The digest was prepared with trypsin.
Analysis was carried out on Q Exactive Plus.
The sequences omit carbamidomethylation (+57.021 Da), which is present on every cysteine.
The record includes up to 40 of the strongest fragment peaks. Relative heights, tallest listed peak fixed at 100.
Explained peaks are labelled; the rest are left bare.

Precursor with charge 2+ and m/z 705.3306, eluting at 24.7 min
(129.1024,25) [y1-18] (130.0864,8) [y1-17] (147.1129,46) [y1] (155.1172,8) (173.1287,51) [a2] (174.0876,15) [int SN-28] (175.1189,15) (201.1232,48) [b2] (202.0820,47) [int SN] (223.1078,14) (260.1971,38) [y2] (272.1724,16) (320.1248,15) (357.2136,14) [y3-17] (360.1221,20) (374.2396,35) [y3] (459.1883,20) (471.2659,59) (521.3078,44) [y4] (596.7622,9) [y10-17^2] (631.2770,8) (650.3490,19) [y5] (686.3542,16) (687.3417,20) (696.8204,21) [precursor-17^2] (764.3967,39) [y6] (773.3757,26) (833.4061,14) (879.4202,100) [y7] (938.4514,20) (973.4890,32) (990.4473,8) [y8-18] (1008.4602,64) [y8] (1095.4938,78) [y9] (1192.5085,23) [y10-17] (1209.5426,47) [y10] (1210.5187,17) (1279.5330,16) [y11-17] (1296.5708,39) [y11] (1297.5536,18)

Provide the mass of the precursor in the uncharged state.
Neutral mass = 2 × (m/z − 1.00728) = 1408.647 Da.

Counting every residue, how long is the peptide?
It contains 12 residues.

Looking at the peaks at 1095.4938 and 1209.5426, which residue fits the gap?
That is a gap of 114.0488, so it matches asparagine (N) (residue mass 114.0429).

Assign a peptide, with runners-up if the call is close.
LSNSEDNEFNLK, almost certain, 99%